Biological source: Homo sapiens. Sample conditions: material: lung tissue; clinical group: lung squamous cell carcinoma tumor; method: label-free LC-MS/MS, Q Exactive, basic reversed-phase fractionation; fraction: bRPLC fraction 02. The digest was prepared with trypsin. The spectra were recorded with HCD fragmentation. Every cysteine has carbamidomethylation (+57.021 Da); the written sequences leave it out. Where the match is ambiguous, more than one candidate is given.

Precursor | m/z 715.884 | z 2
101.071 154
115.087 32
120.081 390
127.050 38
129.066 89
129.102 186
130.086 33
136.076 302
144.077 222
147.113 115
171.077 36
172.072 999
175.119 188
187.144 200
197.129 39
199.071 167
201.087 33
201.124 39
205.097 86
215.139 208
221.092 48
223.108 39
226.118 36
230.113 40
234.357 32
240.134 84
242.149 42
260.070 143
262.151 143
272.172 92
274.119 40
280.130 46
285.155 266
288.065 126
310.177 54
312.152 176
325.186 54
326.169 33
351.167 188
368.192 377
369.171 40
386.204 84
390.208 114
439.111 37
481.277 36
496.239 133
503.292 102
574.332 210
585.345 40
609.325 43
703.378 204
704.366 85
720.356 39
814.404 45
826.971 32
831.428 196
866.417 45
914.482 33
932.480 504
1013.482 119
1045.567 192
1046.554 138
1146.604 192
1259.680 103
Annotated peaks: y(1) +R (175.119); y(2) +S (262.151); y(3) +Q (390.208); y(4) +L (503.292); y(5) +A (574.332); y(6) +E (703.378); y(7) +Q (831.428); y(8) +T (932.480); y(9) +L (1045.567); y(10) +T (1146.604); y(11) +L (1259.680); b(1) +[Carbamyl]-Q (172.072); b(2) +L (285.155); b(3) +T (386.204); y(7)-NH3 (814.404); y(8)-H2O (914.482); b(3)-H2O (368.192); b(3)-NH3 (369.171); b(4)-H2O (481.277); a(1) (144.077); int(LT-CO) (187.144); int(LT-H2O) (197.129); int(EA) (201.087); int(LT) (215.139); int(TQ) (230.113); int(LQ) (242.149); imm(Q) (101.071)
Matches:
1) [Carbamyl]-QLTLTQEALQSR [99%]
Elemental formula: C59H103N19O22; Calculated mass: 1429.7525 Da; Matched intensity: 59%; Bond coverage: 11 of 11; Source protein: Golgin subfamily A member 3 (GOLGA3, Q08378); Protein's organism: Homo sapiens; Precursor neutral mass: 1429.753 Da